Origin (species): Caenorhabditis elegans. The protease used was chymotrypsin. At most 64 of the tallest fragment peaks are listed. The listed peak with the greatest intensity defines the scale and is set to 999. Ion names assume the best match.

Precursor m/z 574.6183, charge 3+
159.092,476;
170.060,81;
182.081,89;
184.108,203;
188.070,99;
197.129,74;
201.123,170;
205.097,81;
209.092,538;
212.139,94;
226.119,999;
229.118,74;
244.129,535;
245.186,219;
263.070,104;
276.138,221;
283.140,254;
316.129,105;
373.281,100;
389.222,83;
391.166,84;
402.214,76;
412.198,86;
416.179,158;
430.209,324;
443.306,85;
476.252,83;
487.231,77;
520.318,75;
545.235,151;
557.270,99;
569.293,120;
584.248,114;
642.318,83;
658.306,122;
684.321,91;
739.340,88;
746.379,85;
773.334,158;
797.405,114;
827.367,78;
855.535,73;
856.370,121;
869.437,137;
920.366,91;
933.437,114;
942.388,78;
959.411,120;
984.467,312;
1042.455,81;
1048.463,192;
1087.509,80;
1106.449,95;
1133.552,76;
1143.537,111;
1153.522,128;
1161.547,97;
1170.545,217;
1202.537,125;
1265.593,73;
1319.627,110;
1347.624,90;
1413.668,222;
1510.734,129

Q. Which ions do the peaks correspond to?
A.
245.186 y2
373.281 y3
520.318 y4
244.129 b2
430.209 b3
545.235 b4
1087.509 b9
1202.537 b10
739.340 b12 2+
746.379 y6-H2O
226.119 b2-H2O
412.198 b3-H2O
584.248 b5-H2O
827.367 b7-H2O
1413.668 b12-CH4SO
402.214 a3
389.222 int(M[+15.9949]KI)
391.166 int(DM[+15.9949]K)
416.179 int(DGKD)
487.231 int(KWDG)
159.092 imm(W)

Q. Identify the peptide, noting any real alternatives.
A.
1. DKWDGKDLEDM[+15.9949]KIL, 99%

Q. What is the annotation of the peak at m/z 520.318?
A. m/z 520.318 is labelled y4, which refers to the last 4 residues (MKIL), charge 1+.

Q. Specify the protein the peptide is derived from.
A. Probable aconitate hydratase, mitochondrial (aco-2, P34455), residues 566 to 579.